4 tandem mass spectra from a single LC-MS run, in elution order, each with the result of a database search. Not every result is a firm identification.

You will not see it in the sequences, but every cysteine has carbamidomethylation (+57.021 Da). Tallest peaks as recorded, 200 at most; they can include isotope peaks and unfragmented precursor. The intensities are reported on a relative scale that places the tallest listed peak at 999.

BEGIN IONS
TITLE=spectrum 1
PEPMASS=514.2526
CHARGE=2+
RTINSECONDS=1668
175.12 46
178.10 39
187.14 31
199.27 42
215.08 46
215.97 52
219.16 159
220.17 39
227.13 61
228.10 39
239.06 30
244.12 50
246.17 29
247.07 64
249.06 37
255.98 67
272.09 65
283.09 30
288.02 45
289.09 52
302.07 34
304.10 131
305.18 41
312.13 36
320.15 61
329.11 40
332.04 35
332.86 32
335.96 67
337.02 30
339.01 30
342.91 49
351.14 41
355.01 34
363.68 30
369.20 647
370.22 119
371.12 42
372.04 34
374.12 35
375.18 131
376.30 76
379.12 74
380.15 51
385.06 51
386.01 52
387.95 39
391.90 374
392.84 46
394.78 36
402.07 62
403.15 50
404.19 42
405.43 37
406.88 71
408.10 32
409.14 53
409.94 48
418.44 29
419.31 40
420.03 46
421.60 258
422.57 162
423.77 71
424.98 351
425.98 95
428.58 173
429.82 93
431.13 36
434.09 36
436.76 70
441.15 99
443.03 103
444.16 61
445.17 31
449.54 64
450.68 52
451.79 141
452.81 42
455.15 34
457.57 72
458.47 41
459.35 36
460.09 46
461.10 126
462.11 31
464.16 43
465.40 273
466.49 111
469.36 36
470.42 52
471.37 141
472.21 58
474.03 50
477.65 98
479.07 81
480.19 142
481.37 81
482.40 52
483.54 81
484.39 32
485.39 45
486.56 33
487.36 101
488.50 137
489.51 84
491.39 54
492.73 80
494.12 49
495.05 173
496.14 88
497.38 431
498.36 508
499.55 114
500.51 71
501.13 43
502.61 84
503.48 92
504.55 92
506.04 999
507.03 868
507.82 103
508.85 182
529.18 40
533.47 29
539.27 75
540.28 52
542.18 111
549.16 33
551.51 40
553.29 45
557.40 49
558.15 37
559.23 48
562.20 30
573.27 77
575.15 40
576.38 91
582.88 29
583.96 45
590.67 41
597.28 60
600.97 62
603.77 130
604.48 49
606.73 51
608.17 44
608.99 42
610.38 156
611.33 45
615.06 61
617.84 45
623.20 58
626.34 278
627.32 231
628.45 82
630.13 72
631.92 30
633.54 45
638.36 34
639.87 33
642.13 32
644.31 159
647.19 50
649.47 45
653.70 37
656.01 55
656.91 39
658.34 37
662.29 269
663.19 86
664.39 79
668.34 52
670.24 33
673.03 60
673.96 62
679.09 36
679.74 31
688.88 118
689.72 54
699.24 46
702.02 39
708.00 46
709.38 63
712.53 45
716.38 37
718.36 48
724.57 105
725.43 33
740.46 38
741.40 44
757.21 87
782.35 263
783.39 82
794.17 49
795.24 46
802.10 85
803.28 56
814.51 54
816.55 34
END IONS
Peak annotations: nothing assigned
Possible identities: not identified
Neutral mass: 1026.491 Da

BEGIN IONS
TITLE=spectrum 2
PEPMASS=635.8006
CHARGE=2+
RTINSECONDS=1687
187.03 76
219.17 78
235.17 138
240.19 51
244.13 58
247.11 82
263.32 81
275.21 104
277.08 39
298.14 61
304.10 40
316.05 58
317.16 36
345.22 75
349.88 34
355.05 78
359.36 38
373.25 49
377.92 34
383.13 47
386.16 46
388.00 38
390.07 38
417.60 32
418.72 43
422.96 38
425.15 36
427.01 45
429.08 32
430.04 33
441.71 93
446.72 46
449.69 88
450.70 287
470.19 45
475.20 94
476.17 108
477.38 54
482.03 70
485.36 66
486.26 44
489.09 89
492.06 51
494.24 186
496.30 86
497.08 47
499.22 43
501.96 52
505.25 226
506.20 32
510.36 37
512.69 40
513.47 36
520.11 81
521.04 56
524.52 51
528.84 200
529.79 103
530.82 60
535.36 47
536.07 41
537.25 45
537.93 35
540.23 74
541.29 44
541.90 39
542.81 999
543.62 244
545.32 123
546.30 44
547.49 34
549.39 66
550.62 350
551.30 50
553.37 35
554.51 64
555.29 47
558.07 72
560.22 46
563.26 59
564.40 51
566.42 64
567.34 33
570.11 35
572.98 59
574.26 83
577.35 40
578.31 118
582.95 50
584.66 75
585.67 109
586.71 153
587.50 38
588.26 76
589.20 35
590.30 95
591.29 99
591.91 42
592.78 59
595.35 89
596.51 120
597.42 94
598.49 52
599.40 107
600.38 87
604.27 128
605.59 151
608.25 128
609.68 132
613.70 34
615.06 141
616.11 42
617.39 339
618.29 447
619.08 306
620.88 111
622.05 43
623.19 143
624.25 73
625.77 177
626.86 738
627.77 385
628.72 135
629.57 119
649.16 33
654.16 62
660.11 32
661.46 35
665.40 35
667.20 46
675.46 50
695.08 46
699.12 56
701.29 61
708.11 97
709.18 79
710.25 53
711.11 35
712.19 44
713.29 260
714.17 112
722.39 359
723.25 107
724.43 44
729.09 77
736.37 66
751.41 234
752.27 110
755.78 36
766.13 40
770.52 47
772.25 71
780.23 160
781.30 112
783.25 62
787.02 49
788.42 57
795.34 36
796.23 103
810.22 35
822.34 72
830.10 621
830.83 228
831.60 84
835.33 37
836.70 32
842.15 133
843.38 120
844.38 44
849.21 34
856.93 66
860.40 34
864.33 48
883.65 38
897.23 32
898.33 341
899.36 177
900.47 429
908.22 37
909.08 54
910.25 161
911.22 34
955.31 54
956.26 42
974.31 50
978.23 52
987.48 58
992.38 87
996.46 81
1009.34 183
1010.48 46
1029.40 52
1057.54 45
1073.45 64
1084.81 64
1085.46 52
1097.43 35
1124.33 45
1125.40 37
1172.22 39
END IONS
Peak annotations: 275.21 = y2, 475.20 = y4, 604.27 = y5, 751.41 = y6, 898.33 = y7, 449.69 = y7²⁺, 542.81 = y9²⁺, 187.03 = b2, 244.13 = b3, 520.11 = b5, 667.20 = b6, 796.23 = b7, 996.46 = b9, 626.86 = precursor-H2O²⁺, 752.27 = y6 13C, 899.36 = y7 13C
Possible identities:
- GEGEFFEAEKK | likely, 80%
- none of these | long shot, 20%
Neutral mass: 1269.587 Da

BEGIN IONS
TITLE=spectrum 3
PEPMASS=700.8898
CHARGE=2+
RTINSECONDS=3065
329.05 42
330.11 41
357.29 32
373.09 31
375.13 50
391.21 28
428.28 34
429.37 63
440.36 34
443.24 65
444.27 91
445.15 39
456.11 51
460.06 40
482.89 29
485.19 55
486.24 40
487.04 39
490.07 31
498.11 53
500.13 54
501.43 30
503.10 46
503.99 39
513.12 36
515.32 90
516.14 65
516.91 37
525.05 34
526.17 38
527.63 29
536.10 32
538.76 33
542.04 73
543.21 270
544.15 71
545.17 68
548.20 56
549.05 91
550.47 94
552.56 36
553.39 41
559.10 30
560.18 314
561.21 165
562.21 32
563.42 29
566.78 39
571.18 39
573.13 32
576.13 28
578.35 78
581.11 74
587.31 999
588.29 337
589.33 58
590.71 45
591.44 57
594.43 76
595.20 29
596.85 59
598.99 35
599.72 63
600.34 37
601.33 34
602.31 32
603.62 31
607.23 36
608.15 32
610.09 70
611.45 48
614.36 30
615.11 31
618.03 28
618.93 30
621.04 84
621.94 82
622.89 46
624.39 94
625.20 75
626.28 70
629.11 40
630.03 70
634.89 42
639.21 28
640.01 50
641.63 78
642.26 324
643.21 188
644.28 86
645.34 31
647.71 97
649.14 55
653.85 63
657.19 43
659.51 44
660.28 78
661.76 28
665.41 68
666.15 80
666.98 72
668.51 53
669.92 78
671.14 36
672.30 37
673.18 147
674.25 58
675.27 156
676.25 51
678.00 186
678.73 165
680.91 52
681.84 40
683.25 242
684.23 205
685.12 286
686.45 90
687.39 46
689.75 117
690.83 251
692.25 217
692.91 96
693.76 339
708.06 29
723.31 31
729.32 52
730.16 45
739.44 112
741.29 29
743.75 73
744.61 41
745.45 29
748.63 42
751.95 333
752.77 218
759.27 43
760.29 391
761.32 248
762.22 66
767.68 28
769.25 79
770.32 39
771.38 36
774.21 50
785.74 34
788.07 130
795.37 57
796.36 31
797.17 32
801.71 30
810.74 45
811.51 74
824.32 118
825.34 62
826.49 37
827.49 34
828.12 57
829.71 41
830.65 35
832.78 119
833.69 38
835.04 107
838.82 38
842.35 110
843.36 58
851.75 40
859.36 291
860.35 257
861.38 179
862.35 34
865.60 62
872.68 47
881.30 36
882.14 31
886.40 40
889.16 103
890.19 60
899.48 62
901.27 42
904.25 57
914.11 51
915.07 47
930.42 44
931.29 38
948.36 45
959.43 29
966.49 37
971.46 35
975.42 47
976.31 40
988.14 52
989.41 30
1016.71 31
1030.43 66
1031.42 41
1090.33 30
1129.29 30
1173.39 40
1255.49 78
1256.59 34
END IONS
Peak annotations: nothing assigned
Possible identities: no confident match
Neutral mass: 1399.765 Da

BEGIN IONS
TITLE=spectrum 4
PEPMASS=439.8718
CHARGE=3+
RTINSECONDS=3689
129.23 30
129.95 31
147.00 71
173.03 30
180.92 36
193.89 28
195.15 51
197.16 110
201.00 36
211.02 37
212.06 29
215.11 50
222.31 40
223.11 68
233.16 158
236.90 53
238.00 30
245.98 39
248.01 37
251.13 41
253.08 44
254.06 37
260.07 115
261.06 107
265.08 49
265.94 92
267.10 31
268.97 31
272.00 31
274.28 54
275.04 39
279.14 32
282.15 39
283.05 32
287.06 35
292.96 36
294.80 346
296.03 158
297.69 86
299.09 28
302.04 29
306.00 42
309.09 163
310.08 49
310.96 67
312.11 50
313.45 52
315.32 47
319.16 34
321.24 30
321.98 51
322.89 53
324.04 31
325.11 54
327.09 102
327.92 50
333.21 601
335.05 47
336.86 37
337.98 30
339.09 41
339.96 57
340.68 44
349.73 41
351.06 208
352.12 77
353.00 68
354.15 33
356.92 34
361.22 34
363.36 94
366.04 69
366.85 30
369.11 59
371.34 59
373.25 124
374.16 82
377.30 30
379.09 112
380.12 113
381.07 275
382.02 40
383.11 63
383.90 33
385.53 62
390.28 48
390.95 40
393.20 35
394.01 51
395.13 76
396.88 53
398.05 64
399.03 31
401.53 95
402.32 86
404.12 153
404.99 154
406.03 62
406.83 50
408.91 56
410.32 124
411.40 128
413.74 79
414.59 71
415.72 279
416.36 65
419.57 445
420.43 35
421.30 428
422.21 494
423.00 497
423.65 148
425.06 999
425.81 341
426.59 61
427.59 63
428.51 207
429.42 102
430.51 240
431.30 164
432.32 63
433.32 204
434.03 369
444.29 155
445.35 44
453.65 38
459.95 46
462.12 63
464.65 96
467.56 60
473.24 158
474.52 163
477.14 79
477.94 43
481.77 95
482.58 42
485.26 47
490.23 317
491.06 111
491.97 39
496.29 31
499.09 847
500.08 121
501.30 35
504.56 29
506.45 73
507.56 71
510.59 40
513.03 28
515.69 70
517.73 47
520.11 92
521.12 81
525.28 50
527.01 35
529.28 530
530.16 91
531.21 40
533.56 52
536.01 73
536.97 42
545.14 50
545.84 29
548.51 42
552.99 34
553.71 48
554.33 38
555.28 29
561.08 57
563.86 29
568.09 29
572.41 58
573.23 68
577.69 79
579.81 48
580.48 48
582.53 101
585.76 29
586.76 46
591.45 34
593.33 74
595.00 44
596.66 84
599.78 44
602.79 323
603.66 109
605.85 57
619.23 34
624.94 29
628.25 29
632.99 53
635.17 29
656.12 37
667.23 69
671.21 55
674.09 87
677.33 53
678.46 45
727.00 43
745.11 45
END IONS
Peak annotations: nothing assigned
Possible identities: not identified
Neutral mass: 1316.594 Da

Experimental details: Proteolysis: trypsin. Ions fragmented via CID. Fragment tolerance: 0.5 m/z.